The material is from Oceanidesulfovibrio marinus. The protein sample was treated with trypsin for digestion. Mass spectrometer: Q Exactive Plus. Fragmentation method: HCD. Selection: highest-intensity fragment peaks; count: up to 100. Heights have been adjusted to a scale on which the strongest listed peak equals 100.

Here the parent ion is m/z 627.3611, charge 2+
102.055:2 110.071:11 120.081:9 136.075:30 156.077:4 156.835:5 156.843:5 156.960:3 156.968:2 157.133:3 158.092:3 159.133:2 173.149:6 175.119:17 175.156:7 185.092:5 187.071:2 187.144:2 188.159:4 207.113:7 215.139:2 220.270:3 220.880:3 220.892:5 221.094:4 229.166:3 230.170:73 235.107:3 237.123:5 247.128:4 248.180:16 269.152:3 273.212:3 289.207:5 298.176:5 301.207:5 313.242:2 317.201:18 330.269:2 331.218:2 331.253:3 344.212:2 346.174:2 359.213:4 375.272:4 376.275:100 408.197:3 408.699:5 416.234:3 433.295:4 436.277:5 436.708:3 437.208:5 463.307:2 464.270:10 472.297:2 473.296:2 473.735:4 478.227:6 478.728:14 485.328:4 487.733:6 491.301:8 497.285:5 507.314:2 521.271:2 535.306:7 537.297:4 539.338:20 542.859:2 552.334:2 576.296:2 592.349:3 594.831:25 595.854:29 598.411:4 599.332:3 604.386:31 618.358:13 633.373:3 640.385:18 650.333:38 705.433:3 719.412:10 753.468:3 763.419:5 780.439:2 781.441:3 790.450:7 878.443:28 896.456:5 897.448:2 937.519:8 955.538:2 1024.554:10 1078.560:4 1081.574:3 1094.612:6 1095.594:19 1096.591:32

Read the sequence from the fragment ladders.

Precursor (2+) at m/z 627.3611: neutral mass 1252.708 Da.

y-ion series, C-terminus onward, starting at 19.018 (water plus a proton):
y1 376.275: +357.257 = K(+229.16)
y2 491.301: +115.026 = D
y3 604.386: +113.085 = L/I
y4 719.412: +115.026 = D
y5 790.450: +71.038 = A
y6 937.519: +147.069 = F
The whole peptide (MH+) lies 316.20 above the last y ion, matching S with the terminal +229.16

Start at 1.007 (a proton) and follow the b series from the N-terminus:
b1 317.201: +316.194 = S with the terminal +229.16
b2 464.270: +147.069 = F
b3 535.306: +71.036 = A
b4 650.333: +115.027 = D
b5 763.419: +113.086 = L/I
b6 878.443: +115.024 = D
MH+ - H2O - last b ion: 357.26 = K(+229.16)

Assigned peptide (+229.16)-SFADLDK(+229.16), theoretical mass 1252.707 Da. The mass differences alone cannot distinguish L from I.

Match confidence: near certain, 99%
Interpreted peaks: y1 at 376.275, whole tag at 230.170, b4 at 650.333, y3 at 604.386, b6 at 878.443, b1 at 317.201, precursor-H2O^2 at 618.358, b2 at 464.270, y4 at 719.412, immonium F at 120.081, y2 at 491.301, y6 at 937.519, b3 at 535.306, y5 at 790.450, b5 at 763.419, a1 at 289.207, a2 at 436.277, a3 at 507.314, y2-H2O at 473.296